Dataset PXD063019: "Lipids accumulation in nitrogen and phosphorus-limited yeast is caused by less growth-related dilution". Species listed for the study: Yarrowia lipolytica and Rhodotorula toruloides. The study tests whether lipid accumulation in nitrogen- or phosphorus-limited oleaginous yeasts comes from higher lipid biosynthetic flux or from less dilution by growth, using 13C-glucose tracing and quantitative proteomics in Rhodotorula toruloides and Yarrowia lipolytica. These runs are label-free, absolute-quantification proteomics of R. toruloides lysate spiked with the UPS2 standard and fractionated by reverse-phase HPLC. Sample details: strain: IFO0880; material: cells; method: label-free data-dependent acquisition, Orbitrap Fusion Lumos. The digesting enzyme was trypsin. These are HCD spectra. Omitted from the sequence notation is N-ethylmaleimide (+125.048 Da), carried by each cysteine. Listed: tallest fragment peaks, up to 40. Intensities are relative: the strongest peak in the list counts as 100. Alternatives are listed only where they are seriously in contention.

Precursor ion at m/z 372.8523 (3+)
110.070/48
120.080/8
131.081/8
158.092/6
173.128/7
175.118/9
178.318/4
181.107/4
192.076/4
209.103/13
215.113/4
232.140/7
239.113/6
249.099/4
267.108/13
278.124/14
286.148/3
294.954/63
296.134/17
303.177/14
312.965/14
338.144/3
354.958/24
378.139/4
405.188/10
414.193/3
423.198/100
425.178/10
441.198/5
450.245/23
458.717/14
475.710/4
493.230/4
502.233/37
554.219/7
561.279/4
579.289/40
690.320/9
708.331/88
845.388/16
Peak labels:
  175.118 y_1
  232.140 y_2
  303.177 y_3
  450.245 y_4
  579.289 y_5
  708.331 y_6
  845.388 y_7
  423.198 y_7²⁺
  458.717 y_8²⁺
  502.233 y_9²⁺
  158.092 y_1-NH3
  215.113 y_2-NH3
  286.148 y_3-NH3
  561.279 y_5-H2O
  690.320 y_6-H2O
  414.193 y_7-H2O²⁺
  493.230 y_9-H2O²⁺
  173.128 a_2
  181.107 int. AH-CO
  209.103 int. AH
  239.113 int. HE-CO
  249.099 int. HE-H2O
  267.108 int. HE
  278.124 int. SAH-H2O
  296.134 int. SAH
  338.144 int. AHE
  425.178 int. SAHE
  110.070 immonium H
  120.080 immonium F
Sequence: LSAHEEFAGR
Confidence: 99%
Monoisotopic mass: 1115.5360 Da
Share of listed intensity explained: 78%
Backbone bonds with an ion: 9 of 9
Neutral mass: 1115.535 Da
Stretches of unproven order: none